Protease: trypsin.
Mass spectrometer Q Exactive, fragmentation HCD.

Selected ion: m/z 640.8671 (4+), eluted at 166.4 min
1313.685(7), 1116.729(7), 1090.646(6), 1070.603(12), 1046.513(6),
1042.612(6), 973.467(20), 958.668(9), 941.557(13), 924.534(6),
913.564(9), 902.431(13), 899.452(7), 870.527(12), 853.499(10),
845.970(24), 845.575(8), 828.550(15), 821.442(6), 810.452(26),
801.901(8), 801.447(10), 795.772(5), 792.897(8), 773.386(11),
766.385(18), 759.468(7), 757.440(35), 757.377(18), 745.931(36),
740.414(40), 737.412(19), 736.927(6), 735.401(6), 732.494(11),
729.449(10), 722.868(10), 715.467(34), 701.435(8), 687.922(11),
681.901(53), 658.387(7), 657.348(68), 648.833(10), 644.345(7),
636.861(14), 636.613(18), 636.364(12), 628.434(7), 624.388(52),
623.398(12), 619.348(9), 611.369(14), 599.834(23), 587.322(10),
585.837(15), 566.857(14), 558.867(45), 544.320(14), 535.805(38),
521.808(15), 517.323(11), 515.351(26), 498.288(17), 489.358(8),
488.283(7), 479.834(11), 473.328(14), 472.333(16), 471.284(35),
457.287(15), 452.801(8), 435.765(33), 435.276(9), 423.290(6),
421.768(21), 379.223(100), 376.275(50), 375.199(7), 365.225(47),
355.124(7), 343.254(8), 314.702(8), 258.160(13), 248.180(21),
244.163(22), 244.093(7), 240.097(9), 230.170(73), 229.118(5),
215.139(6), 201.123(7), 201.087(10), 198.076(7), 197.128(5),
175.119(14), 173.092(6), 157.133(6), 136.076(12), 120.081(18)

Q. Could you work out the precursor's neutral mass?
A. It is 2559.439 Da, since (m/z − 1.00728) × 4 gives that value.

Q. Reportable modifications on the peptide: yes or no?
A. Yep: a TMT 6/10/11-plex tag on the N-terminus and a TMT 6/10/11-plex tag on K18.

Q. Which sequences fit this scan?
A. (tmt)-REIEIAEQDMSALISLRK(tmt), high, 98%

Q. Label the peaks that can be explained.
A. b4^2 (379.223); cleaved tag (230.170); b9^2 (657.348); y10^2 (681.901); y9^2 (624.388); y1 (376.275); y8^2 (558.867); b4-NH3 (740.414); b7^2 (535.805); y11^2 (745.931); b6^2 (471.284); b4 (757.440); y4-NH3 (715.467); b5^2 (435.765); y7^2 (515.351); y12^2 (810.452); y13^2 (845.970); b8^2 (599.834); y11-NH3^2 (737.412); b11^2 (766.385); b11-H2O^2 (757.377); p-NH3^4 (636.613); b2-NH3 (498.288); y5-NH3 (828.550); b3-NH3 (611.369); p-NH3^4 iso1 (636.861); b6 (941.557); b2^2 (258.160); b7 (1070.603); b5 (870.527); p-H2O^4 (636.364); y4 (732.494); y6^2 (479.834); b9-NH3^2 (648.833); internal-AE (201.087); b10^2 (722.868); b5-NH3 (853.499); a4 (729.449); y12-H2O^2 (801.447); a6 (913.564); y6 (958.668); b12^2 (801.901); b3^2 (314.702); b12-H2O^2 (792.897); y5 (845.575); internal-QD (244.093); internal-IS (201.123); b9 (1313.685); y3-NH3 (628.434); y8 (1116.729); internal-AE-CO (173.092); a7 (1042.612); b6-NH3 (924.534); y5^2 (423.290); y11-H2O^2 (736.927)

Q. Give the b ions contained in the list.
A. b2, b3, b4, b5, b6, b7, b8, b9, b10, b11 and b12.

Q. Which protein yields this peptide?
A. S-adenosylhomocysteine hydrolase-like protein 1 (AHCYL1, O43865), residues 118 to 135.

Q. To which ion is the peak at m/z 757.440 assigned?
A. The ion at m/z 757.440 is b4, corresponding to the first 4 residues (REIE), charge 1+.

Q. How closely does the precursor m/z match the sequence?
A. -2.6 ppm, based on a calculated m/z of 640.8688.